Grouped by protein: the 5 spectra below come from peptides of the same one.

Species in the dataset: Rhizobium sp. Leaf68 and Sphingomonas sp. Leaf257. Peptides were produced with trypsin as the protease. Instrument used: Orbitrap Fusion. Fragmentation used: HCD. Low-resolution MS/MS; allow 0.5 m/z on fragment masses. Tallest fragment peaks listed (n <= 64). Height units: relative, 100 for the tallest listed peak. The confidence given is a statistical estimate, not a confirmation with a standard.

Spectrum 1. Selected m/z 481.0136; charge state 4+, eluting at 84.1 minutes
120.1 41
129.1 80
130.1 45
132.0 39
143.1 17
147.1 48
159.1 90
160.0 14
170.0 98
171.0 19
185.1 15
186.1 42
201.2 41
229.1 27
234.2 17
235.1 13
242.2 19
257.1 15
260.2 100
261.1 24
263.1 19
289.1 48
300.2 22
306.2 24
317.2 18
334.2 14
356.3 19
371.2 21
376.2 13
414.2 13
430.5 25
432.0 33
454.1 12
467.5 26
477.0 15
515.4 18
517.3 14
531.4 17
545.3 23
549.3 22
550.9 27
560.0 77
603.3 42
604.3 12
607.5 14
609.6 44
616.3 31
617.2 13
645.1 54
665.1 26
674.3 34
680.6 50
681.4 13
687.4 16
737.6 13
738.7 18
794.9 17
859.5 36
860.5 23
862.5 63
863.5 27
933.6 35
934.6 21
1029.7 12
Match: WFDLAAVGKAPSRFDLK
Chance of being right: 99%
Fragment assignments: 147.1 (y1); 260.2 (y2); 862.5 (y7); 432.0 (y7 2+); 933.6 (y8); 531.4 (y9 2+); 560.0 (y10 2+); 609.6 (y11 2+); 645.1 (y12 2+); 680.6 (y13 2+); 454.1 (y13 3+); 794.9 (y15 2+); 334.2 (b2); 129.1 (y1-H2O); 242.2 (y2-H2O); 306.2 (a2); 430.5 (y12 3+ or b8 2+); 467.5 (y8 2+ or b13 3+); 120.1 (Imm-F); 159.1 (Imm-W); 863.5 (y7 iso1); 934.6 (y8 iso1)

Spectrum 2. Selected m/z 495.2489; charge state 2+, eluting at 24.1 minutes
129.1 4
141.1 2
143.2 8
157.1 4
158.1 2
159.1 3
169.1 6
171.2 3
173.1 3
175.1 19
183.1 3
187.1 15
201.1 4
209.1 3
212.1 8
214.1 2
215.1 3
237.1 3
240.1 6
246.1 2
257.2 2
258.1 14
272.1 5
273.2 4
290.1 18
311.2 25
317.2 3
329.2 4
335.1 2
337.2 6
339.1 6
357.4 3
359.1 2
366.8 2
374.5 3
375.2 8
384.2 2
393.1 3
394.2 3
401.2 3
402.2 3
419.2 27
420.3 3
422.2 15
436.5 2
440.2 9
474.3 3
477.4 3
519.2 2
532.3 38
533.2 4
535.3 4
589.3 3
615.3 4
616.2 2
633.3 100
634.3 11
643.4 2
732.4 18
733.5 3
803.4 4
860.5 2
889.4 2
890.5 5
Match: EGAVTIEDR
Chance of being right: 99%
Fragment assignments: 175.1 (y1); 290.1 (y2); 419.2 (y3); 532.3 (y4); 633.3 (y5); 732.4 (y6); 803.4 (y7); 860.5 (y8); 187.1 (b2); 258.1 (b3); 272.1 (y2-H2O); 401.2 (y3-H2O); 615.3 (y5-H2O); 169.1 (b2-H2O); 240.1 (b3-H2O); 339.1 (b4-H2O); 440.2 (b5-H2O); 159.1 (a2); 329.2 (a4); 420.3 (y3 iso1); 533.2 (y4 iso1); 634.3 (y5 iso1); 733.5 (y6 iso1)

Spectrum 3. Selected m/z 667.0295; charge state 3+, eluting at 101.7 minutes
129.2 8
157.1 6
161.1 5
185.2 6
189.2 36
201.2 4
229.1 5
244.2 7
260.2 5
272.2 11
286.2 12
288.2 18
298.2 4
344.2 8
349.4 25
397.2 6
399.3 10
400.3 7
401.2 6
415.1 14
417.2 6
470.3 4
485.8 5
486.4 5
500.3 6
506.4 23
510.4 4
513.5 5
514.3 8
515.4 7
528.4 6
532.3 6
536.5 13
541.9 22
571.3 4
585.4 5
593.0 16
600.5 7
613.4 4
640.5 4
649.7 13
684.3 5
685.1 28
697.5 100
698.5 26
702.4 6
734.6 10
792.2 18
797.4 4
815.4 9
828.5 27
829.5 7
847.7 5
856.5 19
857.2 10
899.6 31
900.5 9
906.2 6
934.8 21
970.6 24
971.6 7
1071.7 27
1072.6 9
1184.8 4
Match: MGVEDVALLTAAMPSLKPR
Chance of being right: 99%
Fragment assignments: 272.2 (y2); 513.5 (y4); 600.5 (y5); 697.5 (y6); 349.4 (y6 2+); 828.5 (y7); 415.1 (y7 2+); 899.6 (y8); 970.6 (y9); 485.8 (y9 2+); 1071.7 (y10); 536.5 (y10 2+); 1184.8 (y11); 593.0 (y11 2+); 649.7 (y12 2+); 685.1 (y13 2+); 734.6 (y14 2+); 792.2 (y15 2+); 856.5 (y16 2+); 906.2 (y17 2+); 934.8 (y18 2+); 189.2 (b2); 288.2 (b3); 417.2 (b4); 532.3 (b5); 702.4 (b7); 815.4 (b8); 157.1 (y1-H2O); 640.5 (y12-H2O 2+); 514.3 (b5-H2O); 613.4 (b6-H2O); 684.3 (b7-H2O); 797.4 (b8-H2O); 506.4 (b10-H2O 2+); 541.9 (b11-H2O 2+); 161.1 (a2); 260.2 (a3); 698.5 (y6 iso1); 829.5 (y7 iso1); 900.5 (y8 iso1); 971.6 (y9 iso1); 1072.6 (y10 iso1)

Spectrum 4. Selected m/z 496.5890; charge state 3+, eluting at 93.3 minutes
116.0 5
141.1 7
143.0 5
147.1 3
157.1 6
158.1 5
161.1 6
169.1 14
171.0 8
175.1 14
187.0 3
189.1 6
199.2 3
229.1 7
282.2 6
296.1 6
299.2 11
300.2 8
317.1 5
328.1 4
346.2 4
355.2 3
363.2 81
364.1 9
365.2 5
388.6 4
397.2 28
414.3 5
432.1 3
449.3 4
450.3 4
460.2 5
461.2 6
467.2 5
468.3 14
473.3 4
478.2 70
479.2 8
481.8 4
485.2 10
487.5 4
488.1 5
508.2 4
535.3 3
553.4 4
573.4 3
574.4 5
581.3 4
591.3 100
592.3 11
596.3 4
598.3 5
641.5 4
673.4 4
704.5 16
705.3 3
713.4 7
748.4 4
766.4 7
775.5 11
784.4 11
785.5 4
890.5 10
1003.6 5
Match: STQPAIDAILDGMR
Chance of being right: 99%
Fragment assignments: 175.1 (y1); 363.2 (y3); 478.2 (y4); 591.3 (y5); 296.1 (y5 2+); 704.5 (y6); 775.5 (y7); 890.5 (y8); 1003.6 (y9); 189.1 (b2); 317.1 (b3); 414.3 (b4); 485.2 (b5); 598.3 (b6); 713.4 (b7); 784.4 (b8); 449.3 (b9 2+); 157.1 (y1-H2O); 346.2 (y3-NH3); 461.2 (y4-NH3); 171.0 (b2-H2O); 299.2 (b3-H2O); 397.2 (b4-NH3); 467.2 (b5-H2O); 468.3 (b5-NH3); 581.3 (b6-NH3); 766.4 (b8-H2O); 161.1 (a2); 364.1 (y3 iso1); 479.2 (y4 iso1); 592.3 (y5 iso1); 705.3 (y6 iso1); 785.5 (b8 iso1)

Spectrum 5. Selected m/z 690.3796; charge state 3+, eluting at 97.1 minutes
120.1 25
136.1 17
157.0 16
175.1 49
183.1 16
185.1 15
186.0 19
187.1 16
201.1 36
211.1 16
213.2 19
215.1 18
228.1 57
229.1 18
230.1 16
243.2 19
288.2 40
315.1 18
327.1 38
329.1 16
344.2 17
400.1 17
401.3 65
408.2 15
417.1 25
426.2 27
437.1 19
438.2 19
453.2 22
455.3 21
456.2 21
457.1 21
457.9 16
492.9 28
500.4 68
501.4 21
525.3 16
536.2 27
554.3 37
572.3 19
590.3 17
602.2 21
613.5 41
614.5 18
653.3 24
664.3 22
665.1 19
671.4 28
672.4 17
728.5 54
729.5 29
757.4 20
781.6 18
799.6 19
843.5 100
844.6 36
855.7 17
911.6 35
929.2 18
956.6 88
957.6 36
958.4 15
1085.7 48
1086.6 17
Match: VQGSVTVQNAELDDLVLLR
Chance of being right: 99%
Fragment assignments: 175.1 (y1); 288.2 (y2); 401.3 (y3); 201.1 (y3 2+); 500.4 (y4); 613.5 (y5); 728.5 (y6); 843.5 (y7); 956.6 (y8); 1085.7 (y9); 228.1 (b2); 572.3 (b6); 492.9 (b10 2+); 453.2 (b5-H2O); 554.3 (b6-H2O); 653.3 (b7-H2O); 344.2 (a4); 671.4 (b7 or b13 2+); 501.4 (y4 iso1); 614.5 (y5 iso1); 729.5 (y6 iso1); 844.6 (y7 iso1); 957.6 (y8 iso1); 1086.6 (y9 iso1)

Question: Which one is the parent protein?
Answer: Glutamate--tRNA ligase (gltX, A0A7Y7UPX2, Sphingomonas sanguinis).

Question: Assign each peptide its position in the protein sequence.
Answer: STQPAIDAILDGMR (62-75), EGAVTIEDR (161-169), VQGSVTVQNAELDDLVLLR (170-188), WFDLAAVGKAPSRFDLK (300-316), MGVEDVALLTAAMPSLKPR (342-360).

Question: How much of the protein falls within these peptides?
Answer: Sequence coverage: 78/478 residues, 16%.